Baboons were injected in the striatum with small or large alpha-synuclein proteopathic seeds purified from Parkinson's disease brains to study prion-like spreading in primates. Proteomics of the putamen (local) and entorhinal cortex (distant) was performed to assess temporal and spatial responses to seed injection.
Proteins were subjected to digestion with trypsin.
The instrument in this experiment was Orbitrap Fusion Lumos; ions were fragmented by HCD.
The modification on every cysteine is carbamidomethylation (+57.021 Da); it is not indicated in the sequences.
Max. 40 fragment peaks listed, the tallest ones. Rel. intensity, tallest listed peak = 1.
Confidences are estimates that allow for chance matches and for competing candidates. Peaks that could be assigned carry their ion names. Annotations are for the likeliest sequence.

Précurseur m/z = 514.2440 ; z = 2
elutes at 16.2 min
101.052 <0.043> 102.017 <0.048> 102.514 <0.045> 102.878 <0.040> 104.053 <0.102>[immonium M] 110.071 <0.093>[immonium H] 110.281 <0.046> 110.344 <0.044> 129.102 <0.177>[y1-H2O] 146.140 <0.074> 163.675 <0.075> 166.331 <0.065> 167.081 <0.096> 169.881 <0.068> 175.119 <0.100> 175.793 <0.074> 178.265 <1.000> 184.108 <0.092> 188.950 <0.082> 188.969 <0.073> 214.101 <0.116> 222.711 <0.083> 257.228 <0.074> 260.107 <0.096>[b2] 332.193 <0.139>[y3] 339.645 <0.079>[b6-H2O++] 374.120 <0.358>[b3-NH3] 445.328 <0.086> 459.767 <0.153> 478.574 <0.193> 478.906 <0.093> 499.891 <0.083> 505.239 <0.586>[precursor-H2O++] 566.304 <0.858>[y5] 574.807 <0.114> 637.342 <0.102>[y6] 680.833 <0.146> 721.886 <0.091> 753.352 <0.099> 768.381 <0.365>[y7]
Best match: QMMAPHNAK
Confidence in the match: 98%
PTMs: none; Formula: C42H70N14O12S2; Theoretical neutral mass: 1026.4739 Da; Precursor error: -0.4 ppm; Cleavages seen: 4 of 8; Source protein: ATP synthase subunit a (ATP6, K9MVJ5); Observed mass: 1026.473 Da; Residues whose order the peaks leave open: Q1-M2, P5-H6, N7-K9